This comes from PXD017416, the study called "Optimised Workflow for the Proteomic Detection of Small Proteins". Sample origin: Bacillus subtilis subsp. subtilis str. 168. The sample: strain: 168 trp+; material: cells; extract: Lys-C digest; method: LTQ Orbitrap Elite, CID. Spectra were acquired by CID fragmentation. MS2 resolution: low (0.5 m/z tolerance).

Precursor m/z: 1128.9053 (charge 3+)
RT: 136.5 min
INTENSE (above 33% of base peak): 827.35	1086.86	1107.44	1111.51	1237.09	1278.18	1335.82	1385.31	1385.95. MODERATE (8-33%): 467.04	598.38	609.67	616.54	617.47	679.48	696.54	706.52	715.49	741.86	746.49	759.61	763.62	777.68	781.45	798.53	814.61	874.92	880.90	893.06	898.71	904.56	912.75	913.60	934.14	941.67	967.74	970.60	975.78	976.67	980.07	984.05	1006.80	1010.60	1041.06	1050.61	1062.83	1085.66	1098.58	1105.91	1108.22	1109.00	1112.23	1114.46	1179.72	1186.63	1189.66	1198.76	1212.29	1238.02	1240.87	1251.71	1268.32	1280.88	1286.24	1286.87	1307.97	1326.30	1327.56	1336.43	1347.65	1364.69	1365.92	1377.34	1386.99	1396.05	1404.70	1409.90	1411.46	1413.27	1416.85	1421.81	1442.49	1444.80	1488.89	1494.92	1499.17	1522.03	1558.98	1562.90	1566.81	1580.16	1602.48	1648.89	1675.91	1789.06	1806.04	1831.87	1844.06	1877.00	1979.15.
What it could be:
* [+43.0058]-AEGTTLVVVNSVC[+57.0215]GC[+57.0215]AAGLARPAATQAVLQNDK, 35%
Peak assignments:
y(13)(2+): 706.52
y(16)(2+): 827.35
y(20)(2+): 1006.80
y(21)(2+): 1086.86
y(23)(2+): 1179.72
y(24)(2+): 1237.09
y(25)(2+): 1286.24
y(26)(2+): 1335.82
b(6): 616.54
b(7): 715.49
b(8): 814.61
b(9): 913.60
b(6)-18: 598.38
b(10)-17: 1010.60
b(22)(2+) or b(11): 1114.46